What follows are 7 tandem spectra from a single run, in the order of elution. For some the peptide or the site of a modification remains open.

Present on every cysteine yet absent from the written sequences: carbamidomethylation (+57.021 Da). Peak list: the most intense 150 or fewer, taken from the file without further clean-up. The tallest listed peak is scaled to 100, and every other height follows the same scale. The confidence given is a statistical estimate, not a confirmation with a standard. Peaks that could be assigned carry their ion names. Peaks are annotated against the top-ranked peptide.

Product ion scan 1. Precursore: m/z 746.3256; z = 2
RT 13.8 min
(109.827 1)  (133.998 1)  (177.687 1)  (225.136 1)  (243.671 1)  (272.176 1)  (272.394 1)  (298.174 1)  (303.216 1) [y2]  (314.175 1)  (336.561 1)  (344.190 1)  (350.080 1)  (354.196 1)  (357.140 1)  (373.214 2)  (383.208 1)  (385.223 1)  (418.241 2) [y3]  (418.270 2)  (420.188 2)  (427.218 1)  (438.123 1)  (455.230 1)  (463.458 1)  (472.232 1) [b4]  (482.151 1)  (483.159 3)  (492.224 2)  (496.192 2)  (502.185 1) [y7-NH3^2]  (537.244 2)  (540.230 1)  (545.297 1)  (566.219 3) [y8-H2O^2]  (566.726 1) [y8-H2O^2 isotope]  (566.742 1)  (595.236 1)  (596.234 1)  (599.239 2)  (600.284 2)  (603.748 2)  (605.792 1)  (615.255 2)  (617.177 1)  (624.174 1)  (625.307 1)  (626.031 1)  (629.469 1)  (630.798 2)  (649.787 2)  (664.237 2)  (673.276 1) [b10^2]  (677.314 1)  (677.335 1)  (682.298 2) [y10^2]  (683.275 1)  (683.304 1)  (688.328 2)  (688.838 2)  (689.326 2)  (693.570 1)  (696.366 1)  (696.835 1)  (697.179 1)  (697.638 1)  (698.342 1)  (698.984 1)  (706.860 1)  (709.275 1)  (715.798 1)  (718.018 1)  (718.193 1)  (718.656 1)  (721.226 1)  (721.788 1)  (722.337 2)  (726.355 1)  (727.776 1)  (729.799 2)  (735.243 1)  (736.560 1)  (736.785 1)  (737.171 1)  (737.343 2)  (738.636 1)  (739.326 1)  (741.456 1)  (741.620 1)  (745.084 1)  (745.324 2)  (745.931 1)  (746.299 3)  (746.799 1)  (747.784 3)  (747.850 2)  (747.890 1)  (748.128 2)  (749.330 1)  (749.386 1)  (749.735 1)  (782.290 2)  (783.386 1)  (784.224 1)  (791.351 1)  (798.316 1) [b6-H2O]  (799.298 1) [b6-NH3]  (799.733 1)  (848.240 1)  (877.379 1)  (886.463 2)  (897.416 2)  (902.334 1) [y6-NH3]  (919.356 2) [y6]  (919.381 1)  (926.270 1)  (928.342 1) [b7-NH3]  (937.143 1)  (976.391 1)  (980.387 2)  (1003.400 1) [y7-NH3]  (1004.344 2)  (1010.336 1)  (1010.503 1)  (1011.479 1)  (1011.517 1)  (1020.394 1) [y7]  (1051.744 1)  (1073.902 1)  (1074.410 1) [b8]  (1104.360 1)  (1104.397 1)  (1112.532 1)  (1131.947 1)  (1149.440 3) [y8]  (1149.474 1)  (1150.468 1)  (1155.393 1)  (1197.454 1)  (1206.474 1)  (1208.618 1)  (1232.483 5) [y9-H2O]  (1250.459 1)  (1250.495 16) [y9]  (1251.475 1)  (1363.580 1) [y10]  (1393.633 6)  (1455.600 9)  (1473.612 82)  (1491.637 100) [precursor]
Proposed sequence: QLTETY[Phospho]EEDRK (0.90)
Calculated mass: 1490.6290 Da | Precursor neutral mass: 1490.637 Da

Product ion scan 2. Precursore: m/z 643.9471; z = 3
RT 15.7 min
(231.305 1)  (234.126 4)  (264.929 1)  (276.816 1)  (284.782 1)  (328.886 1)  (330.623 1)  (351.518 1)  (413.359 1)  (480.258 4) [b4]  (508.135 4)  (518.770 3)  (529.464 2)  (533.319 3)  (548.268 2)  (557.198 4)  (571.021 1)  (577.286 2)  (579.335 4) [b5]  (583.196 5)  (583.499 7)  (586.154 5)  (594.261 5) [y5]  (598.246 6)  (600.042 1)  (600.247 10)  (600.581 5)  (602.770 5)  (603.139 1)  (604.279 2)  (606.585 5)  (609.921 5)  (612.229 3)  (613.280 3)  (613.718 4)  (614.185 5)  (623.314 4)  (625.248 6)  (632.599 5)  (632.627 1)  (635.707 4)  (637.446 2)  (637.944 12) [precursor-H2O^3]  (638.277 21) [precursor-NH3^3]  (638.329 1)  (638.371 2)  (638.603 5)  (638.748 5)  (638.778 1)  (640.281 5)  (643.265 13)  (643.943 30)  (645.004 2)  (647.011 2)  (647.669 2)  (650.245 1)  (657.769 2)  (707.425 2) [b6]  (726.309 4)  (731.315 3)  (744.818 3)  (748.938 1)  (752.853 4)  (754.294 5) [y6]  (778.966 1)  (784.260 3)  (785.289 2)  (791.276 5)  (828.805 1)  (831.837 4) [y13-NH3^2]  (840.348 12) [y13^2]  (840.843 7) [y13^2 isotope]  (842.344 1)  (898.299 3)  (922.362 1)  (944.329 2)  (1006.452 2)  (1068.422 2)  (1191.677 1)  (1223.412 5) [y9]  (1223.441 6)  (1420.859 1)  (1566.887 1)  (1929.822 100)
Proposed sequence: IHTQVKPY[Phospho]ECTECGK (0.90)
Calculated mass: 1928.8162 Da | Precursor neutral mass: 1928.819 Da

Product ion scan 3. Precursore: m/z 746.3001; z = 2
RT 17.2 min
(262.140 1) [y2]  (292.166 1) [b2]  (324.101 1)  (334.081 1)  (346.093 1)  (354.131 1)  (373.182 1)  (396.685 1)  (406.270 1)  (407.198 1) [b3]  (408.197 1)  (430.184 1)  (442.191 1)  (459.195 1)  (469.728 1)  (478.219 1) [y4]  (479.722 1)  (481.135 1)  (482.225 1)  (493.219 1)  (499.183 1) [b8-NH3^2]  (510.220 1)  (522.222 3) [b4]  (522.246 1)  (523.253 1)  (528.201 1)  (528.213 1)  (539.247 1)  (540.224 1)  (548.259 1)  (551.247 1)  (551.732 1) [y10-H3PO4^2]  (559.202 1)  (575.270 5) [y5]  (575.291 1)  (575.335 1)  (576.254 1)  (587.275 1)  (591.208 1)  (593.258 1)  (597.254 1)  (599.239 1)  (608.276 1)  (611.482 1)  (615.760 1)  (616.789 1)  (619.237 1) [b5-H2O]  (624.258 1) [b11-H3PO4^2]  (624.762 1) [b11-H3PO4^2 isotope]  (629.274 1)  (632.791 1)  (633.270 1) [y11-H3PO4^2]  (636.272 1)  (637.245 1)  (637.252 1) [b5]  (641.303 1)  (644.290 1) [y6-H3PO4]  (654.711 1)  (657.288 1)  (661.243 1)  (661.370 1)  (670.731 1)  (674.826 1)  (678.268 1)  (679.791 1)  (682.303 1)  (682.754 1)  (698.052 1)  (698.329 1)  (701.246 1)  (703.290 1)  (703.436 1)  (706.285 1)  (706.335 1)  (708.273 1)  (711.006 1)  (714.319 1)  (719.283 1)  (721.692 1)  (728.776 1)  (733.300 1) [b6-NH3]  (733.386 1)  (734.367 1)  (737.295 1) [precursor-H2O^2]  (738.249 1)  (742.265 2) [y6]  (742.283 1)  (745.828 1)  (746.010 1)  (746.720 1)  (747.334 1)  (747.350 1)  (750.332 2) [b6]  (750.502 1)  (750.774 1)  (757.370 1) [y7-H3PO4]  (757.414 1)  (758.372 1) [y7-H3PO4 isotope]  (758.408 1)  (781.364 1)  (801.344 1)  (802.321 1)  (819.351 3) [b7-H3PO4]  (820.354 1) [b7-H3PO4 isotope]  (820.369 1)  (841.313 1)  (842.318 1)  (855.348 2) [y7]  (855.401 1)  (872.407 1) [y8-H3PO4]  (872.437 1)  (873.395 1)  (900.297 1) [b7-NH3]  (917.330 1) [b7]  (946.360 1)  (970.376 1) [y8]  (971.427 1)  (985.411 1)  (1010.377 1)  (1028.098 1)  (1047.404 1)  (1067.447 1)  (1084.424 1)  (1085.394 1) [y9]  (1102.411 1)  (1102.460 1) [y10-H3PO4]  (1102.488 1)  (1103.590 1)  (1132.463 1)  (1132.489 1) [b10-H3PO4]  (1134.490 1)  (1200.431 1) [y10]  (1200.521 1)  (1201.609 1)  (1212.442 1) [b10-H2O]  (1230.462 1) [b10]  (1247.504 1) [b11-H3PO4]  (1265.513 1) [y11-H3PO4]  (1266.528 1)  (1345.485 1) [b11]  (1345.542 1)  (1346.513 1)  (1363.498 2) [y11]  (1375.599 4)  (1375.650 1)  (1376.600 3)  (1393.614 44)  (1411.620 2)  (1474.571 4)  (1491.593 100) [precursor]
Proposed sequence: KYDDDIS[Phospho]PSEDK (0.90)
Calculated mass: 1490.5814 Da | Precursor neutral mass: 1490.586 Da

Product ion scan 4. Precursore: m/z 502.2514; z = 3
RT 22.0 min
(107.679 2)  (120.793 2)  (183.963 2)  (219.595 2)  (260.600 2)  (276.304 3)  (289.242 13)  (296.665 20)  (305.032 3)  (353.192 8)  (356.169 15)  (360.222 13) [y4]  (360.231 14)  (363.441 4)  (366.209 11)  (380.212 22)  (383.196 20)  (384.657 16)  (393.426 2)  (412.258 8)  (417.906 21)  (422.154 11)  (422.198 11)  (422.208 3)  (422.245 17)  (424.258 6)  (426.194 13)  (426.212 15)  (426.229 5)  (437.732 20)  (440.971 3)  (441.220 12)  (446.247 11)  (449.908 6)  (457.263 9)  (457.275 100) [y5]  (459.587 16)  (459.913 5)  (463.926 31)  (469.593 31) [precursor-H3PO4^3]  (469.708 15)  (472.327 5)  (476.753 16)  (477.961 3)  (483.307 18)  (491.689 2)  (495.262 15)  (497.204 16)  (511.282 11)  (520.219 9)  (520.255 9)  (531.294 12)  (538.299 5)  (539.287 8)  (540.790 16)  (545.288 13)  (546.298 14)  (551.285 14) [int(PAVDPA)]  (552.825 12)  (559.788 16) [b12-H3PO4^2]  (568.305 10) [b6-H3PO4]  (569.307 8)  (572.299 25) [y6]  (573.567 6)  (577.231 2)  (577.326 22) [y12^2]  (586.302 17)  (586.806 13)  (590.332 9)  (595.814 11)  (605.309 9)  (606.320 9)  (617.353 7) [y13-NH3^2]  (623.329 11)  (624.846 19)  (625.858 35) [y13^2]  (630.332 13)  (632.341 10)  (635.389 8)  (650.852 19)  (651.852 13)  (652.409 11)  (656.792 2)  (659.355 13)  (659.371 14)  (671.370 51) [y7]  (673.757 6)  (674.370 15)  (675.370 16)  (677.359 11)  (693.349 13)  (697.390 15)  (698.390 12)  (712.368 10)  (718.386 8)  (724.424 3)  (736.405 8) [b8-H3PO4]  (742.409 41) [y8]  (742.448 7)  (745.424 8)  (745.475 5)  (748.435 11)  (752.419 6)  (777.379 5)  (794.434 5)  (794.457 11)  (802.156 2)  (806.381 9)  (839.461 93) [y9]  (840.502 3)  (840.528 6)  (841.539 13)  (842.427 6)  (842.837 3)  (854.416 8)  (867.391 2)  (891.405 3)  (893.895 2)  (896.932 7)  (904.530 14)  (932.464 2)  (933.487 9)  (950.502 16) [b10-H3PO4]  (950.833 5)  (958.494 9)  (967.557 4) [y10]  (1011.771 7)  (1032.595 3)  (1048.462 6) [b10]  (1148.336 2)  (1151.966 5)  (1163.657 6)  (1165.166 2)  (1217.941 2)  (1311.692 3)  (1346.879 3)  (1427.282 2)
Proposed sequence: SS[Phospho]PSVKPAVDPAAAK (0.80) or S[Phospho]SPSVKPAVDPAAAK (0.15)
These differ only in where the modification sits.
Precursor neutral mass: 1503.732 Da

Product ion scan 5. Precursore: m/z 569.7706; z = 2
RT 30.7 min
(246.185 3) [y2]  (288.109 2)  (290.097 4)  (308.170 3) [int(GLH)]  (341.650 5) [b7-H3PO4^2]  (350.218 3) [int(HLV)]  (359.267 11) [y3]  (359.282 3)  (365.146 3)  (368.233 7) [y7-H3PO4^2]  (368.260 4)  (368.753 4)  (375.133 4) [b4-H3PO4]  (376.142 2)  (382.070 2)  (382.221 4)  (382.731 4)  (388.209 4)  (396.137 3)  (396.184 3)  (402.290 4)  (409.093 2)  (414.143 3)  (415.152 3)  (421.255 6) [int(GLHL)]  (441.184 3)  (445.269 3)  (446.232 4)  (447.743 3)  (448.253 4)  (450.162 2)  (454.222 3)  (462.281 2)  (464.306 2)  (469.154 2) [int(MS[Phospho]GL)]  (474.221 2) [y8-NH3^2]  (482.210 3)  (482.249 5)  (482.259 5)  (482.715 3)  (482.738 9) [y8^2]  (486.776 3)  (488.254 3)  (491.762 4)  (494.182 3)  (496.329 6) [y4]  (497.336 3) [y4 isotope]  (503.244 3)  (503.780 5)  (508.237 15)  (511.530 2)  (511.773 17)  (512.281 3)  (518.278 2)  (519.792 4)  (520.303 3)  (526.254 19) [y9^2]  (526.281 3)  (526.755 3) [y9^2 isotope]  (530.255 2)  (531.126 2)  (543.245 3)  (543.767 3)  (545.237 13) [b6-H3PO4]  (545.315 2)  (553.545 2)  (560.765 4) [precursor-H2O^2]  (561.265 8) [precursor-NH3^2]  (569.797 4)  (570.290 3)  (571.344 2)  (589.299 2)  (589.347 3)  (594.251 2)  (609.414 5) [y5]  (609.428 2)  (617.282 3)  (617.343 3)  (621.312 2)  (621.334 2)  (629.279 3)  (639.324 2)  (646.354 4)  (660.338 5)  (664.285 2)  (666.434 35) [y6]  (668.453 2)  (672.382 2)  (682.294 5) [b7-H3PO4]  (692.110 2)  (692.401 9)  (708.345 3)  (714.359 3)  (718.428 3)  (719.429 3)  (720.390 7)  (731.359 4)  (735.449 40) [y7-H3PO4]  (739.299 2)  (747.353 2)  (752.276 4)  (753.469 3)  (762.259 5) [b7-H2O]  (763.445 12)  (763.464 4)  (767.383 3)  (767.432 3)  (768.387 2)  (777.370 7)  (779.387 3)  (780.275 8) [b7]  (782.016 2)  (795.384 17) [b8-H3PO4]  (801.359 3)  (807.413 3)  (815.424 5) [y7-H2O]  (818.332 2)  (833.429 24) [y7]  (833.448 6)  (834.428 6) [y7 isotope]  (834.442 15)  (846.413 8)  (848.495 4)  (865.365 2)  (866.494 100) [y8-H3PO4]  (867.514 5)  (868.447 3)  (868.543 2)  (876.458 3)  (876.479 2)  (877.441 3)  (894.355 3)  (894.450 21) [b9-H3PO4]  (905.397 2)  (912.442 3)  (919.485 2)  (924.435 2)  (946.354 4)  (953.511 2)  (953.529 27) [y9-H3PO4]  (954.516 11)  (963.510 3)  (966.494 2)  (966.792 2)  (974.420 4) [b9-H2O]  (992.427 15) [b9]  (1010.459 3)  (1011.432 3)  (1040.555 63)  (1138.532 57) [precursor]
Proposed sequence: SSMS[Phospho]GLHLVK (0.99)
Calculated mass: 1137.5253 Da | Precursor neutral mass: 1137.527 Da

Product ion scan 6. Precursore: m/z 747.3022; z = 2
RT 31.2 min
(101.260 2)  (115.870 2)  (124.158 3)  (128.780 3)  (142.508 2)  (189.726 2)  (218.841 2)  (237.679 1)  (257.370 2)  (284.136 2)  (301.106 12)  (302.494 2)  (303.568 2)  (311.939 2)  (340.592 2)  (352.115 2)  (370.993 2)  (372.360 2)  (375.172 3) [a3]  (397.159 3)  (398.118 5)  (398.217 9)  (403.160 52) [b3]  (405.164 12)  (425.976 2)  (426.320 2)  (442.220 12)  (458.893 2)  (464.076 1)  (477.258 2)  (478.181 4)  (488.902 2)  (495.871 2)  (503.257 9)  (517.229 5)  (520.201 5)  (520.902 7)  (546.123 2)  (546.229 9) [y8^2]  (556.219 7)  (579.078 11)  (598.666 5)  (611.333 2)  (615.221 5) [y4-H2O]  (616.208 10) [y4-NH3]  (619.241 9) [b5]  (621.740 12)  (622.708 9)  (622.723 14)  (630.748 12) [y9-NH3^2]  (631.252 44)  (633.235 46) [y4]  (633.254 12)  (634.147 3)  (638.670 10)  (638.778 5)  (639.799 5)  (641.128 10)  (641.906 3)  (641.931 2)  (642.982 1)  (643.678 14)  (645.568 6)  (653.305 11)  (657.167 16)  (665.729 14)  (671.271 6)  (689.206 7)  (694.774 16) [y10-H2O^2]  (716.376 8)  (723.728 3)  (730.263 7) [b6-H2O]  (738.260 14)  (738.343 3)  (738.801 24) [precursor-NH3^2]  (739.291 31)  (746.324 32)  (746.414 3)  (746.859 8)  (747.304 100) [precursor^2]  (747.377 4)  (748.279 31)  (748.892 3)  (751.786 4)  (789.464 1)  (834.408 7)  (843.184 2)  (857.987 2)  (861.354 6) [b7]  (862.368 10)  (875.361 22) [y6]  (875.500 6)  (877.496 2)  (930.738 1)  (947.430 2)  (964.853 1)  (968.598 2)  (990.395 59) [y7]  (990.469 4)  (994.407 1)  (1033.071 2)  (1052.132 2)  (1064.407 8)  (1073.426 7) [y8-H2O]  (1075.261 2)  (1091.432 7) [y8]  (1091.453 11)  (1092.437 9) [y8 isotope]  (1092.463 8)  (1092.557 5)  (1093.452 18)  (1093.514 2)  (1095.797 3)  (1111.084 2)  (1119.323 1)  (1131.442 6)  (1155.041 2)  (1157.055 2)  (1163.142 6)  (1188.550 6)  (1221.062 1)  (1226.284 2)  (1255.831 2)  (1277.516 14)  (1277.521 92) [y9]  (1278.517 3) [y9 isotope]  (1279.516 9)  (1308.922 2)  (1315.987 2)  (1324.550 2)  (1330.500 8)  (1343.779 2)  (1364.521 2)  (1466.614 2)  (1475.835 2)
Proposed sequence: SEWTDELNTY[Phospho]R (0.95)
Calculated mass: 1492.5872 Da | Precursor neutral mass: 1492.590 Da

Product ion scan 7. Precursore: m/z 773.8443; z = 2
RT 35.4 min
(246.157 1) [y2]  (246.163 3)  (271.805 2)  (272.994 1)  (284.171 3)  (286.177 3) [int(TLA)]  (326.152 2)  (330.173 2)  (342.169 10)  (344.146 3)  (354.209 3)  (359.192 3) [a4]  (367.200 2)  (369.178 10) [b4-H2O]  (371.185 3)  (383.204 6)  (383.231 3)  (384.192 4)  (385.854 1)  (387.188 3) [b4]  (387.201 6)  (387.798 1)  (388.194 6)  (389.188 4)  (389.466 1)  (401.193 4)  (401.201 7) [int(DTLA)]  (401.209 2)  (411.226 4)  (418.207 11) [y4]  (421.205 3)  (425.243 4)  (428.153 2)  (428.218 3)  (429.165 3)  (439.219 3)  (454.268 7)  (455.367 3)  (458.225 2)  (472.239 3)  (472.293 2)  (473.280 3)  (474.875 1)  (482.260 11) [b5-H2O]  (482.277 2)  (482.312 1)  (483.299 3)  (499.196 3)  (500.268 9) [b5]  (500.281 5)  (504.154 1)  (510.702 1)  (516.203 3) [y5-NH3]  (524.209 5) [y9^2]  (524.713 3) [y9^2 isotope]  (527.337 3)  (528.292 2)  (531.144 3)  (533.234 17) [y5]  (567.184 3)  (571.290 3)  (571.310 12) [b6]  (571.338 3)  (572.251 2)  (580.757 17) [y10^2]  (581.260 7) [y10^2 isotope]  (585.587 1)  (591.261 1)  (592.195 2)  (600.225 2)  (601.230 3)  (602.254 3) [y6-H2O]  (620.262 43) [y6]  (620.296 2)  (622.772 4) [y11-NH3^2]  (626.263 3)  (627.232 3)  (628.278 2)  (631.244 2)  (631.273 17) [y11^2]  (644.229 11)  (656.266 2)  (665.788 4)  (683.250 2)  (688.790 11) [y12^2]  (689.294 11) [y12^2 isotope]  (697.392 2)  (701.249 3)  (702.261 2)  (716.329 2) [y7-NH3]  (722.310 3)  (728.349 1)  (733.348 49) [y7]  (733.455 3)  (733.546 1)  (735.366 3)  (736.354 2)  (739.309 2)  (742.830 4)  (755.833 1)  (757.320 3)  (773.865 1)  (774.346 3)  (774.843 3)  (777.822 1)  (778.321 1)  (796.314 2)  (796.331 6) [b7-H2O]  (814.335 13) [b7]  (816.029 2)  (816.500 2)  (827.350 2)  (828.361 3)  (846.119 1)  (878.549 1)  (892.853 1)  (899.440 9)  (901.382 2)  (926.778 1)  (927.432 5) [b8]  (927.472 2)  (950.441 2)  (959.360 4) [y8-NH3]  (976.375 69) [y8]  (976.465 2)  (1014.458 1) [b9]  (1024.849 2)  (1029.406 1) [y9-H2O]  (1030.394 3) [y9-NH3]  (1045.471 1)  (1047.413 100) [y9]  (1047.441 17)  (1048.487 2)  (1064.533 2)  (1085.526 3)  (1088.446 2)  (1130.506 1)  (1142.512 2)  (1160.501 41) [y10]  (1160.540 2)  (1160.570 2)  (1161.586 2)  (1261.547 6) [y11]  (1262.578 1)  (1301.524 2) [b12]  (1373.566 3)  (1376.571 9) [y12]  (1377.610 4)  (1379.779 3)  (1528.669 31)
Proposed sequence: AVDTLAY[Phospho]LSDGDAR (0.99)
Calculated mass: 1545.6712 Da | Precursor neutral mass: 1545.674 Da

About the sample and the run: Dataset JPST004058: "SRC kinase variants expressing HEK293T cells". Sample source (organism): Homo sapiens. The sample: strain: HEK293T; material: cell lysate; extract: TiO2 phosphopeptide enrichment. The peptides come from proteins digested with trypsin.